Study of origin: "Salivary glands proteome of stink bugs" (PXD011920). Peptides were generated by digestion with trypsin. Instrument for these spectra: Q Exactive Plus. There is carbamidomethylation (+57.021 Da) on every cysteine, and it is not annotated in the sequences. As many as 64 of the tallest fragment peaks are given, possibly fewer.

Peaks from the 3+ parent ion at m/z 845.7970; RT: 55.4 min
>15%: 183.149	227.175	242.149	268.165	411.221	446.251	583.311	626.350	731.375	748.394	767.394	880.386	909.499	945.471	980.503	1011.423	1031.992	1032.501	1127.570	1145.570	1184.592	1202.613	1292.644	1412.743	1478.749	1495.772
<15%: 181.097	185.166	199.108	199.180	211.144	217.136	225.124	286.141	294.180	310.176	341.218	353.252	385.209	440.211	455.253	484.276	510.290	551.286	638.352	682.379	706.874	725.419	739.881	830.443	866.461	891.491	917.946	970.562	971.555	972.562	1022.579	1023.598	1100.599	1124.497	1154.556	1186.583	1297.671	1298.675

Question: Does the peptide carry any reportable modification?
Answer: None.

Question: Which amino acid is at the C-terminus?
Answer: Lysine (K)

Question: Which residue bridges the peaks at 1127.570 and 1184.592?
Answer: The gap comes to 57.022. The residue that fits is glycine (G), residue mass 57.021.

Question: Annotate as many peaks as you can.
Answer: y2 310.176; y3 411.221; y4 510.290; y5 638.352; y6 767.394; y7 866.461; y8 980.503; y9 1127.570; y10 1184.592; y11 1297.671; y13 1495.772; y13^2 748.394; b2 242.149; b3 341.218; b6 626.350; b7 725.419; y13-17 1478.749; y13-17^2 739.881; b2-17 225.124; b9-18 909.499; b10-18 1022.579; internal-PT-18 181.097; internal-IP-28 183.149; internal-PT 199.108; internal-IP 211.144; internal-VGE 286.141; internal-VGEV 385.209; y11 M+1 1298.675

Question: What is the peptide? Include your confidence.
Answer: LQVGEVVTTIPTIGFNVEQVTYK
Assignment confidence: 0.99
Further peaks fit a co-eluting peptide: VYCESQLMLPIGLSDVPGEAMVK [z=3] - y7 731.375; y8 830.443; b7 880.386; y9 945.471; b8 1011.423; y10 1032.501; y12 1202.613; y14 1412.743